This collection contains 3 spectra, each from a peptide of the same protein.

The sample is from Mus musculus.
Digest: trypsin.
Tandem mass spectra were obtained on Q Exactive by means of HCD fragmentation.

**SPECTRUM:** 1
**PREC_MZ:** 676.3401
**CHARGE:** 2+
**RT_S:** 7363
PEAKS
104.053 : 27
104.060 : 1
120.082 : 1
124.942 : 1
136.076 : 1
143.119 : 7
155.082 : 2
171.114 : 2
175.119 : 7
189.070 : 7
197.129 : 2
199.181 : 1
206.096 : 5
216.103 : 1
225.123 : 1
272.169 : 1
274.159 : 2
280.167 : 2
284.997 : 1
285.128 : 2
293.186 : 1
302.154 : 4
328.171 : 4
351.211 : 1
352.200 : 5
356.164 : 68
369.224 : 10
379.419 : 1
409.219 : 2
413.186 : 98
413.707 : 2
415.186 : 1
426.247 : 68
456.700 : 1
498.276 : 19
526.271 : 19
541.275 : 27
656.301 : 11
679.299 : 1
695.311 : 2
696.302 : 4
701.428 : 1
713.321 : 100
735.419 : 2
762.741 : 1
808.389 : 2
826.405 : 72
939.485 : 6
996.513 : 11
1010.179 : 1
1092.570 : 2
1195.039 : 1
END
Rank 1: (pyro)-QLMGLLGDDGPPR
Assignment confidence: 0.99
Ion assignments:
imm M: 104.05
int. GL-CO: 143.12
int. GP: 155.08
int. GL: 171.11
y1: 175.12
int. MG: 189.07
a2: 197.13
b2: 225.12
y2: 272.17
int. LMG: 302.15
a3: 328.17
y3-NH3: 352.20
b3: 356.16
y3: 369.22
y4-NH3: 409.22
b4: 413.19
y8²⁺: 413.71
y4: 426.25
a5: 498.28
b5: 526.27
y5: 541.28
y6: 656.30
y7-H2O: 695.31
y7-NH3: 696.30
y7: 713.32
y8-H2O: 808.39
y8: 826.41
y9: 939.49
y10: 996.51

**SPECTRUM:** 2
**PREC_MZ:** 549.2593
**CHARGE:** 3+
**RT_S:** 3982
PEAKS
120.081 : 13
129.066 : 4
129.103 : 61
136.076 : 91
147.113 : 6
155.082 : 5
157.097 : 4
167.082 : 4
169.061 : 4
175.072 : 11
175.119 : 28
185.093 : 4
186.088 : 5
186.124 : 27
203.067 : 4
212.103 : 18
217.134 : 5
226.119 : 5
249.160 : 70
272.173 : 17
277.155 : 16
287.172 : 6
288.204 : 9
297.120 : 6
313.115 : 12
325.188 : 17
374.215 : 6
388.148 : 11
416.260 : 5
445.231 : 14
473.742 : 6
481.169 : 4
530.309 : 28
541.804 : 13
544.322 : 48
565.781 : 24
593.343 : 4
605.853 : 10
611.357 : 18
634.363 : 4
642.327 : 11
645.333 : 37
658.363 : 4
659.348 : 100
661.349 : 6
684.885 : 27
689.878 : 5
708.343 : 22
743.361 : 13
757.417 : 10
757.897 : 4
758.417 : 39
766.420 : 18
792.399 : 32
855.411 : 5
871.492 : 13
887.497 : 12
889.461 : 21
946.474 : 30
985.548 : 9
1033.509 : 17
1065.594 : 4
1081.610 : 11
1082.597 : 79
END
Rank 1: DSQGQPSGPFDNQIR
Assignment confidence: 0.99
Ion assignments:
imm F: 120.08
a2: 175.07
y1: 175.12
b2: 203.07
y2: 288.20
b3-H2O: 313.12
b4: 388.15
y3: 416.26
y7²⁺: 445.23
y8²⁺: 473.74
y4: 530.31
y10²⁺: 565.78
y5: 645.33
y6: 792.40
y7: 889.46
y8: 946.47
y9: 1033.51

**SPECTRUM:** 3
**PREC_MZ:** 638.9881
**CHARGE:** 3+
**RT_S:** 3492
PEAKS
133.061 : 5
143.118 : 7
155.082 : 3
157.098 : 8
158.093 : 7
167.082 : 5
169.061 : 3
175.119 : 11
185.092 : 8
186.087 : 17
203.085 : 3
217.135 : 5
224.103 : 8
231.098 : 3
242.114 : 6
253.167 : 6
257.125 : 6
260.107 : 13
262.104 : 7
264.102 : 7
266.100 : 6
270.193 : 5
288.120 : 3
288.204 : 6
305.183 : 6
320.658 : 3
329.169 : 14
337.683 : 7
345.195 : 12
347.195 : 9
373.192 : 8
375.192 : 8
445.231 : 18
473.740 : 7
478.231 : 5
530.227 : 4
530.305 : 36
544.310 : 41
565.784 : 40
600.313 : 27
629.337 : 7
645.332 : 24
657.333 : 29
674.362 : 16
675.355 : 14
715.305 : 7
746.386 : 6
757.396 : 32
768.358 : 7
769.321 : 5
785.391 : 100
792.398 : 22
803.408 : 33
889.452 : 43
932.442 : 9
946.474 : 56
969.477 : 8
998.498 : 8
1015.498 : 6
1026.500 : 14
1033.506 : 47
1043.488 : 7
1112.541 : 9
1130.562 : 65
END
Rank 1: LRDSQGQPSGPFDNQIR
Assignment confidence: 0.99
Ion assignments:
int. GP: 155.08
int. PS-CO: 157.10
y1-NH3: 158.09
int. PS-H2O: 167.08
y1: 175.12
int. PS: 185.09
int. PSG-H2O: 224.10
int. PSG: 242.11
b2-NH3: 253.17
b2: 270.19
y2: 288.20
b6-NH3²⁺: 320.66
b6²⁺: 329.17
y7²⁺: 445.23
y8²⁺: 473.74
y4: 530.31
y10²⁺: 565.78
b5: 600.31
a6: 629.34
y5: 645.33
b6: 657.33
a7: 757.40
b7-NH3: 768.36
b7: 785.39
y6: 792.40
y7: 889.45
y8: 946.47
b9: 969.48
a10: 998.50
y9-H2O: 1015.50
b10: 1026.50
y9: 1033.51
y10-H2O: 1112.54
y10: 1130.56
Further peaks fit a co-eluting peptide: NAASQQDAVTEGAMPAATGK (3+), giving b2 186.09, b3 257.13, y3 305.18, y6 544.31, y7 675.36, b7 715.31, y8 746.39, y9 803.41

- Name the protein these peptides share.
  Undifferentiated embryonic cell transcription factor 1 (Utf1, Q6J1H4).

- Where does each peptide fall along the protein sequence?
  LRDSQGQPSGPFDNQIR (125-141), DSQGQPSGPFDNQIR (127-141), QLMGLLGDDGPPR (142-154).

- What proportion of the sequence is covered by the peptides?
  9%, that is 30 of 339 residues.